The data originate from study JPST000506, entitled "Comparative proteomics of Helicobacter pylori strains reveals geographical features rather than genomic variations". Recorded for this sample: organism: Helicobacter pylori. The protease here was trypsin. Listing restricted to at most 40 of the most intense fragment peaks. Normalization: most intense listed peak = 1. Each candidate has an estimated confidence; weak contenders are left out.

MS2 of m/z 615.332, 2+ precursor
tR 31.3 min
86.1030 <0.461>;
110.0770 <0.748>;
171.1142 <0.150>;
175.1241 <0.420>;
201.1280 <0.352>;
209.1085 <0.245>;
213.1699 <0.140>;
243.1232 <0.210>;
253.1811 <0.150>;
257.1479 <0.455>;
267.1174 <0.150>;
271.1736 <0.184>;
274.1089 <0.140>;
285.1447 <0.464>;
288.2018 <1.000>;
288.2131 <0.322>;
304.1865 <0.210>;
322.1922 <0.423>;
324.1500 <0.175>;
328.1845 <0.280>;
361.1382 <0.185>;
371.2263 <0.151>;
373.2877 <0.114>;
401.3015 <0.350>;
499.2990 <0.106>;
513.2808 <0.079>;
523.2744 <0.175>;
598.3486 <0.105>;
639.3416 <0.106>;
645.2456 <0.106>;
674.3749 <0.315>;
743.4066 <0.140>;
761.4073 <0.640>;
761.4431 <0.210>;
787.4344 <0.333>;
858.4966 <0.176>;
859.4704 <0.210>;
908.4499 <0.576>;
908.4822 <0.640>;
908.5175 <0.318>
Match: IAHFSTGDLLR
Confidence: firm, 99%
Mods: none | Chemical formula: C55H88N16O16 | Matched intensity: 42% | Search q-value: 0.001 | Protein match: Adenylate kinase (adk, P56104)
Marked peaks: y1 at 175.1241, y2 at 288.2018, y3 at 401.3015, y6 at 674.3749, y7 at 761.4073, y8 at 908.4822, y9++ at 523.2744, b3 at 322.1922, y2-NH3 at 271.1736, y4-NH3 at 499.2990, y7-H2O at 743.4066, b3-H2O at 304.1865, b6-H2O at 639.3416, internal STGD at 361.1382